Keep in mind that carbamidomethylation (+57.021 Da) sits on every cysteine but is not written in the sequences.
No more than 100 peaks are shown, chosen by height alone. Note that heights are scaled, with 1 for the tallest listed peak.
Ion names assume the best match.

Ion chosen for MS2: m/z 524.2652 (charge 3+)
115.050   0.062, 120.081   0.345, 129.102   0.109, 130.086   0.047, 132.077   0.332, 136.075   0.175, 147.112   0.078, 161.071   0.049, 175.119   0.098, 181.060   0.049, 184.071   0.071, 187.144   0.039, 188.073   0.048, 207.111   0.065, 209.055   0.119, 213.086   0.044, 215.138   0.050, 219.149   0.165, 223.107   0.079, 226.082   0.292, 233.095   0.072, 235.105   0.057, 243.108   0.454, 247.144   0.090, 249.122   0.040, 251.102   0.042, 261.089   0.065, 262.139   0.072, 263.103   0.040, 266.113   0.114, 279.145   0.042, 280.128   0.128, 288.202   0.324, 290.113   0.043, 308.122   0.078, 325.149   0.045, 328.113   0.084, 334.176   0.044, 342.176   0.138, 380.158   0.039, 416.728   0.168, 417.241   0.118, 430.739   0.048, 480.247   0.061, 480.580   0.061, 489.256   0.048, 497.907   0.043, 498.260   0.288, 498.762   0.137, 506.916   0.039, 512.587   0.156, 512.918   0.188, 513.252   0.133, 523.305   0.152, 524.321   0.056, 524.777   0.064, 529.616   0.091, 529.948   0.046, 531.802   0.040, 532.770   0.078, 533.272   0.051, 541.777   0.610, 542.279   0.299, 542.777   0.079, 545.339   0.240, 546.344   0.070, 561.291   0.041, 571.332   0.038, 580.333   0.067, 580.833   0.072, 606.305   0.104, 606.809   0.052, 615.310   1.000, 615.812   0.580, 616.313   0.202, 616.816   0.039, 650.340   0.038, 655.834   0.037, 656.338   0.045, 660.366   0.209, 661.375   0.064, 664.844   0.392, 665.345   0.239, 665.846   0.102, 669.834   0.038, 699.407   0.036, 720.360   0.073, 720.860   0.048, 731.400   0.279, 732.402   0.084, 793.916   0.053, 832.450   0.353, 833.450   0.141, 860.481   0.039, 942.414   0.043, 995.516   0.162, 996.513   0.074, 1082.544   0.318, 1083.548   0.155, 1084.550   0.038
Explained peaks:
y1 +R: 175.119
y2 +I: 288.202
y3 +E: 417.241
y4 +K: 545.339
y5 +D: 660.366
y6 +A: 731.400
y7 +T: 832.450
y7^2: 416.728
y8 +Y: 995.516
y8^2: 498.260
y9 +S: 1082.544
y9^2: 541.777
y10^2 +F: 615.310
y11^2 +V: 664.844
b2 +NQ: 243.108
b3 +V: 342.176
y8-H2O^2: 489.256
y9-H2O^2: 532.770
y10-H2O^2: 606.305
y11-H2O^2: 655.834
y12-NH3^2: 720.360
b2-NH3: 226.082
b3-NH3: 325.149
FS-CO internal: 207.111
VF-CO internal: 219.149
SY-CO internal: 223.107
FS internal: 235.105
VF internal: 247.144
SY internal: 251.102
VFS internal: 334.176
imm(F): 120.081
imm(Y): 136.075
y8^2 M+1: 498.762
y9-H2O^2 M+1: 533.272
y9^2 M+1: 542.279
y9^2 M+2: 542.777
y4 M+1: 546.344
y10-H2O^2 M+1: 606.809
y10^2 M+1: 615.812
y10^2 M+2: 616.313
y10^2 M+3: 616.816
y11-H2O^2 M+1: 656.338
y5 M+1: 661.375
y11^2 M+1: 665.345
y11^2 M+2: 665.846
y12-NH3^2 M+1: 720.860
y6 M+1: 732.402
y7 M+1: 833.450
y8 M+1: 996.513
y9 M+1: 1083.548
y9 M+2: 1084.550
Best hit: NQVFSYTADKEIR
Match probability: 99%
PTMs: none
Molecular formula: C69H107N19O23
Calculated mass: 1569.7787 Da
Mass error: -3.1 ppm
Share of listed intensity explained: 73%
Cleavages seen: 11 of 12
Precursor neutral mass: 1569.774 Da
Order not shown by the fragments: N1-Q2

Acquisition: The sample was obtained from Homo sapiens. Which fragmentation method? HCD.